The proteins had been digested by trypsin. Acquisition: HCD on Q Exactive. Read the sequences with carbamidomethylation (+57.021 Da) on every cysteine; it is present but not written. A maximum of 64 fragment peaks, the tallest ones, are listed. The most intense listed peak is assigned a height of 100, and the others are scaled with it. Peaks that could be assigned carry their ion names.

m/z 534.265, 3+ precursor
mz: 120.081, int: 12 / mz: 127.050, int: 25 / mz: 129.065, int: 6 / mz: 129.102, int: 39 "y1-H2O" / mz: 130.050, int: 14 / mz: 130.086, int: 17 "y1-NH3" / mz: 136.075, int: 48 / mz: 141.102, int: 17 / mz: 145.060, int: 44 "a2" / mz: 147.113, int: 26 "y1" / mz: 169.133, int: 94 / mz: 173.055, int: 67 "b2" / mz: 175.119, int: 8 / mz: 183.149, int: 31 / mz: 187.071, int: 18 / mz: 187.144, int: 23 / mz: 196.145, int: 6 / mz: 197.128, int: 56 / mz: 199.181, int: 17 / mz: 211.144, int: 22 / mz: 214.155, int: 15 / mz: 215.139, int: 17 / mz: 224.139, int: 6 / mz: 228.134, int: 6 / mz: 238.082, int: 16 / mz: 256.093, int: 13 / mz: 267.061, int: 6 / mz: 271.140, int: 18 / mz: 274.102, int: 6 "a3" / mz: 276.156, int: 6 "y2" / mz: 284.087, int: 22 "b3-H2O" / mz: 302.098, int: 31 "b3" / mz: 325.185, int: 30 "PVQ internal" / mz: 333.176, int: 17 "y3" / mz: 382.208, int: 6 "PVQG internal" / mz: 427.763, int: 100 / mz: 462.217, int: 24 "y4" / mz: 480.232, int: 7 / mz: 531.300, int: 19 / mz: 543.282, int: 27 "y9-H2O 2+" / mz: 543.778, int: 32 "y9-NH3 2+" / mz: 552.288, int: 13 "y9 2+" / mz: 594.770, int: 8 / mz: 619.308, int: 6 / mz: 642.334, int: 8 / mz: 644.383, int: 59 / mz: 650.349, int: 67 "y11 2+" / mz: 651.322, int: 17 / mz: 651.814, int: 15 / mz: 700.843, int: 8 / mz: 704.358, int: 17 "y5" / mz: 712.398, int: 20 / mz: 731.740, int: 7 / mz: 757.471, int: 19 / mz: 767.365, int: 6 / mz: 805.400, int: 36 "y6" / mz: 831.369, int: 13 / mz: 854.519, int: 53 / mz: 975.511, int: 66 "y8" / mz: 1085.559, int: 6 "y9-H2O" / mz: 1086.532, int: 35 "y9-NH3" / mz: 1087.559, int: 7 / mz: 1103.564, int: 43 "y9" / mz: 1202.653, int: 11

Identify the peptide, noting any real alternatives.
DGEPVQGLTK(gg)EGEK - almost certain

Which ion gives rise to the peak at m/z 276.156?
mz=276.156; ion=y2; description=the last 2 residues (EK), charge 1+